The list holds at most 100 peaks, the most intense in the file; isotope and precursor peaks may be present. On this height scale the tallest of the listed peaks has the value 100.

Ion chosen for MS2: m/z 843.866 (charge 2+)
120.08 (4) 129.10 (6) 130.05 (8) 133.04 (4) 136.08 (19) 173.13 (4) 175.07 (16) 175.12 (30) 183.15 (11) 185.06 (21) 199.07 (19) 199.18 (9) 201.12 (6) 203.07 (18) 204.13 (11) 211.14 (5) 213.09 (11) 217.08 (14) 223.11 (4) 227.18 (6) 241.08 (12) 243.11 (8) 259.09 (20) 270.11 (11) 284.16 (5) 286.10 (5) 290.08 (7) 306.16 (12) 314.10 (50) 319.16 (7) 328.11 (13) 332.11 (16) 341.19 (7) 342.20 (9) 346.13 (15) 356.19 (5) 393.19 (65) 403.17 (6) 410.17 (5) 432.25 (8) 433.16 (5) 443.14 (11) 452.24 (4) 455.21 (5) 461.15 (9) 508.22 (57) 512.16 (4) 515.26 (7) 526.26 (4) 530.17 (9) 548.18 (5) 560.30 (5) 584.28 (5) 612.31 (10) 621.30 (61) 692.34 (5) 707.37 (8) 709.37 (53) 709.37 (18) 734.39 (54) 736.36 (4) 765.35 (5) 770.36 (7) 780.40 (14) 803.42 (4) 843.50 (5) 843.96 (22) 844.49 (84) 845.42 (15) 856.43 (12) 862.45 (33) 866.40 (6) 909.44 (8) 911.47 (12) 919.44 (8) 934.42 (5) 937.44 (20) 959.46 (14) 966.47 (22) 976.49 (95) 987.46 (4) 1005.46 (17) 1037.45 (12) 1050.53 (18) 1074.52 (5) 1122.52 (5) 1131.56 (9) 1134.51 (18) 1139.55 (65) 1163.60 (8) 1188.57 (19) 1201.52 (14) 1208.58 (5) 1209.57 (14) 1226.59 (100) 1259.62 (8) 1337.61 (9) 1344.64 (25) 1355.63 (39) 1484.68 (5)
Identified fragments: y1 175.12 | y2 306.16 | y3 393.19 | y4 508.22 | y5 621.30 | y6 734.39 | y7 862.45 | y8 976.49 | y9 1139.55 | y10 1226.59 | y11 1355.63 | y12 1484.68 | b2 203.07 | b3 332.11 | b4 461.15 | b5 548.18 | y8-NH3 959.46 | y9-NH3 1122.52 | y10-H2O 1208.58 | y10-NH3 1209.57 | y11-H2O 1337.61 | b2-H2O 185.06 | b3-H2O 314.10 | b4-H2O 443.14 | b5-H2O 530.17 | a2 175.07 | a4 433.16 | int. SE-H2O 199.07 | int. LL-CO 199.18 | int. SE 217.08 | int. LL 227.18 | int. EE-H2O 241.08 | int. NQ 243.11 | int. EE 259.09 | int. SEE-H2O 328.11 | int. LLD 342.20 | int. SEE 346.13 | int. NQL 356.19 | immonium Y 136.08
Best candidate: DSEESYNQLLDSMR
ID confidence: confident, 99%
Modifications: none; Calculated monoisotopic mass: 1685.7203 Da; Intensity explained: 59%; Bonds covered: 12 of 13; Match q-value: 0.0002; From protein: Glutamate--tRNA ligase (gltX, A0ABY3YZH6); Protein positions: 53-66; Residues the ladder does not order: D1-S2

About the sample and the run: Sample source (organism): Streptomyces rimosus subsp. rimosus. Experimental condition: material: cells. Proteolysis was carried out with trypsin. Data were collected on Q Exactive HF. Fragment peaks have been charge-reduced to 1+ wherever their charge could be determined.